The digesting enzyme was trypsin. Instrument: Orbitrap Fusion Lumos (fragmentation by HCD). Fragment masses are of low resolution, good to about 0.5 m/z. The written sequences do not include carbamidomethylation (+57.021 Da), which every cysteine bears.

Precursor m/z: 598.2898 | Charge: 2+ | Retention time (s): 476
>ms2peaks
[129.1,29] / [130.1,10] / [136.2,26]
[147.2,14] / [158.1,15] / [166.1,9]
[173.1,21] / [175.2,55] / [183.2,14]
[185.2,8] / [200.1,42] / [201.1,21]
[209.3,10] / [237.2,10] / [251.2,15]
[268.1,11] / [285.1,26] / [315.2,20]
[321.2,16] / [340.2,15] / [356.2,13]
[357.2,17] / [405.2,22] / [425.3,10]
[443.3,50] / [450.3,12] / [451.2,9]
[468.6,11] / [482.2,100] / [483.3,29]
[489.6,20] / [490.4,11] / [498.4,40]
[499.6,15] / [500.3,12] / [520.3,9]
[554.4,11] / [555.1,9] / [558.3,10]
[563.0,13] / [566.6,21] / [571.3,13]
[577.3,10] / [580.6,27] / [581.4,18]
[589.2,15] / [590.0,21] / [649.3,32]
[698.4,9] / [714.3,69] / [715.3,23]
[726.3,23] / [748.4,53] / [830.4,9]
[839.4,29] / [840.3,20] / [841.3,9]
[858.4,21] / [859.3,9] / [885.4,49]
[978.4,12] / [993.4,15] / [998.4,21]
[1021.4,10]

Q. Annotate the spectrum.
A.
ion	m/z
y1 +R	175.2
y3 +SY	425.3
y4 +G	482.2
y6 +ED	726.3
y7 +L	839.4
y8 2+ +R	498.4
y9 2+ +E	563.0
b3 +AER	357.2
b6 +LED	714.3
b8 +GS	858.4
b9 +Y	1021.4
y1-NH3	158.1
y8-NH3	978.4
b3-NH3	340.2
a2	173.1
a5	571.3
precursor-H2O 2+	589.2
immonium Y	136.2
y4 isotope	483.3
b6 isotope	715.3
y7 isotope	840.3
b8 isotope	859.3

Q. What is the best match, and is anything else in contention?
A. AERLEDGSYR
Confidence: high

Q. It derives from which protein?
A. Putative acyl-CoA dehydrogenase AidB (aidB, P33224), residues 200 to 209.

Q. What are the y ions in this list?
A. y1, y3, y4, y6, y7, y8 and y9.

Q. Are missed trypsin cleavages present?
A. 1 (after R3).

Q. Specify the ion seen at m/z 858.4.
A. m/z 858.4 is due to b8, that is, the first 8 residues (AERLEDGS), charge 1+.